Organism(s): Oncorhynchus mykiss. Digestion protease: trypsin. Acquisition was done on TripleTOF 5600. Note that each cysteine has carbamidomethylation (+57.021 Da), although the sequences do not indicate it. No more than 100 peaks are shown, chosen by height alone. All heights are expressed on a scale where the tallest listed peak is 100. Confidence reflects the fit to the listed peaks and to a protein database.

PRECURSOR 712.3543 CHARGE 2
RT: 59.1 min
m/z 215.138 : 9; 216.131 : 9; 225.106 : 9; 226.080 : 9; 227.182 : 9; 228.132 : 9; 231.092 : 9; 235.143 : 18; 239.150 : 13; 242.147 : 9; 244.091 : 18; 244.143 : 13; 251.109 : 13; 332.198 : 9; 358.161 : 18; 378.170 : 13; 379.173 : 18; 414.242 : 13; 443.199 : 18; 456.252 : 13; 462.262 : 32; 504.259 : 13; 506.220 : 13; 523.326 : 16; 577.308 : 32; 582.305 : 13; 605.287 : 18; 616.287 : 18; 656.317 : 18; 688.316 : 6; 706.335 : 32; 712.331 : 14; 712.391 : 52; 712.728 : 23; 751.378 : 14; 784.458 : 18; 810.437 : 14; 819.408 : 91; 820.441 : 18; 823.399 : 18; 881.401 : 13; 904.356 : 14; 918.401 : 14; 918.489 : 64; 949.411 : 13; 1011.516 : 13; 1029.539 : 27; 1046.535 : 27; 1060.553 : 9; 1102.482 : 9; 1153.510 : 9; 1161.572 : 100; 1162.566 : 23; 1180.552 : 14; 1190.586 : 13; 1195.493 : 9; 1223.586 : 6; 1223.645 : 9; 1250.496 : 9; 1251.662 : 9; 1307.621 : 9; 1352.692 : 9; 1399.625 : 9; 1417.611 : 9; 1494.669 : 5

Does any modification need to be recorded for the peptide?
No, none to report.

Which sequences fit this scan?
1) VYDQVLEDLSSR (0.99)

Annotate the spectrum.
1161.572 is y10; 819.408 is y7; 918.489 is y8; 462.262 is y4; 706.335 is y6; 1046.535 is y9; 1029.539 is y9-NH3; 1162.566 is y10 isotope; 605.287 is b5; 235.143 is a2; 244.091 is internal DQ; 244.143 is y2-H2O; 378.170 is b3; 506.220 is b4; 228.132 is internal QV; 1307.621 is y11-NH3; 688.316 is y6-H2O

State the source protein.
RNA polymerase II subunit A C-terminal domain phosphatase SSU72 (LOC110528064, A0A060WA28), residues 115 to 126 (not unique: other genes encoding it, 1).